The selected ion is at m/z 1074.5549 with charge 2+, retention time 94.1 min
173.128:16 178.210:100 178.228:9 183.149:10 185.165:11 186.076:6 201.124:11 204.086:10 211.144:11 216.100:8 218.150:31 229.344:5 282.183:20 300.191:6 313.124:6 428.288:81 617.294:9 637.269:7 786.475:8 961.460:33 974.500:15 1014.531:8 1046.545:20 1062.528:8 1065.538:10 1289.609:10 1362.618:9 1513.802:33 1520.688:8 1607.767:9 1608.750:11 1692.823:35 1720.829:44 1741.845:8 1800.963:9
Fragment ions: 428.288 -> y4, 1720.829 -> b16, 1692.823 -> a16, 1513.802 -> y14, 218.150 -> y2, 282.183 -> int. PIA, 173.128 -> a2, 974.500 -> y18^2+, 201.124 -> b2, 211.144 -> int. IP, 183.149 -> int. IP-CO, 617.294 -> b6-H2O, 786.475 -> y8
Proposed sequence: TVFGTEPDMIRDGSTIPIAK [0.90]
Mods: none
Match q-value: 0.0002

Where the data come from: This sample is of Macaca mulatta origin. Experimental condition: material: depleted plasma; health: cortical injury of primary motor cortex; time: 14 days after injury (before second infusion). The protein sample was treated with trypsin for digestion. Fragment spectra were generated by HCD and measured on Orbitrap Fusion Lumos.